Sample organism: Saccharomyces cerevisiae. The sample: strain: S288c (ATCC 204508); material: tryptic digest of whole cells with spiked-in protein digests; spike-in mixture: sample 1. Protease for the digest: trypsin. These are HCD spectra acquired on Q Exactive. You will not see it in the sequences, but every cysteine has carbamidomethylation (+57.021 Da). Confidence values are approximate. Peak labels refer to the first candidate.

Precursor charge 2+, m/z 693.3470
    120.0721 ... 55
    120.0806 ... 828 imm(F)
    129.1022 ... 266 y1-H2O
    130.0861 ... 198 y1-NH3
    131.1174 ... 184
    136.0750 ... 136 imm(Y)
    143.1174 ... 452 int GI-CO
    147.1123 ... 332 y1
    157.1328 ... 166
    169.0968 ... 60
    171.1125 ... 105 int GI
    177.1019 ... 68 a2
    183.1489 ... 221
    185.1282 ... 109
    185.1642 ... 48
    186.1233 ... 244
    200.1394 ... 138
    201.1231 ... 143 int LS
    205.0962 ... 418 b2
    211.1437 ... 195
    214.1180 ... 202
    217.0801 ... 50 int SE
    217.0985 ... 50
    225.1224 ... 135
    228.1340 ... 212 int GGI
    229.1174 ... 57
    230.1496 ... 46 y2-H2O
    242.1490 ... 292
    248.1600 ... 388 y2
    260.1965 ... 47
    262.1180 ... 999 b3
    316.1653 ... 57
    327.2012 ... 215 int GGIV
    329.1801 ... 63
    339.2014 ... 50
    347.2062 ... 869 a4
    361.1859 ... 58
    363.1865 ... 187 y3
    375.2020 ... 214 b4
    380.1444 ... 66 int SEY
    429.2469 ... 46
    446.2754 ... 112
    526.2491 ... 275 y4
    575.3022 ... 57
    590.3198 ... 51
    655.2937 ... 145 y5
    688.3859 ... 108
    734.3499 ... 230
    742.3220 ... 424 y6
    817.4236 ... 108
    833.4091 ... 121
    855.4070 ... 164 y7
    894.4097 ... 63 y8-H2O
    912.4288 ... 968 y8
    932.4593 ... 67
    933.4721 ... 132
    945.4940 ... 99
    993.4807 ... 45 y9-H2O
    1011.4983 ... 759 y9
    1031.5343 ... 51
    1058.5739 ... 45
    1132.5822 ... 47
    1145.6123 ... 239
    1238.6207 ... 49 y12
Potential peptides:
  FGGIVGLSEYDTK (0.99)
Mods: none
Molecular formula: C63H96N14O21
Precursor mass error: -5.8 ppm
Share of listed intensity explained: 70%
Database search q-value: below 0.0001